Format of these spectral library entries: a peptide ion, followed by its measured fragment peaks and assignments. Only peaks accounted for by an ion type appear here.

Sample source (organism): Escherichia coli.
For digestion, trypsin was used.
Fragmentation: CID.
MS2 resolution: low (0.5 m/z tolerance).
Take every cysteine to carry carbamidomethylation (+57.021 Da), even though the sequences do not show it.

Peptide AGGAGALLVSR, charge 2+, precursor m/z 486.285
  257.09,16.9 = b4
  262.12,40.9 = y2
  314.10,10.3 = b5
  361.13,62.5 = y3
  362.18,19.3 = y3 isotope
  367.05,22.2 = b6-H2O
  385.13,36.8 = b6
  386.02,10.2 = b6 isotope
  422.06,100.0 = y9^2+
  474.21,92.6 = y4
  475.29,26.4 = y4 isotope
  477.08,88.3 = parent-H2O^2+
  480.11,55.0 = b7-H2O
  498.14,23.0 = b7
  587.23,78.5 = y5
  588.21,25.8 = y5 isotope
  611.22,50.3 = b8
  658.28,22.0 = y6
  692.32,11.1 = b9-H2O
  710.31,33.3 = b9
  711.35,14.1 = b9 isotope
  715.32,79.9 = y7
  716.35,26.0 = y7 isotope
Probability: 0.99

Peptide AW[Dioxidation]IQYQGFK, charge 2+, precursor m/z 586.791
  262.10,2.6 = a2
  272.09,4.5 = b2-H2O
  290.07,22.8 = b2
  351.10,3.7 = y3
  403.10,4.4 = b3
  442.26,12.7 = y7^2+
  479.12,2.2 = y4
  531.18,2.5 = b4
  551.20,6.3 = y8^2+
  577.67,36.3 = parent-H2O^2+
  642.18,8.9 = y5
  694.26,2.2 = b5
  770.26,17.2 = y6
  771.33,3.9 = y6 isotope
  822.24,3.8 = b6
  883.36,100.0 = y7
  884.36,30.7 = y7 isotope
  1026.42,2.3 = b8
Probability: 0.90

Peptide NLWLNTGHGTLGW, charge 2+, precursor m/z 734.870
  262.07,18.9 = y2
  375.09,13.1 = y3
  414.11,38.6 = b3
  527.20,17.7 = b4
  621.39,70.6 = y11^2+
  624.10,25.0 = b5-NH3
  641.23,16.1 = b5
  725.93,100.0 = parent-H2O^2+
  828.26,23.0 = y8
  942.29,41.5 = y9
  943.27,16.2 = y9 isotope
  1055.42,54.8 = y10
  1056.39,20.9 = y10 isotope
  1094.38,29.5 = b10
  1207.42,65.5 = b11
  1208.44,28.8 = b11 isotope
  1241.47,35.1 = y11
  1242.47,22.3 = y11 isotope
  1264.51,22.3 = b12
Probability: 0.99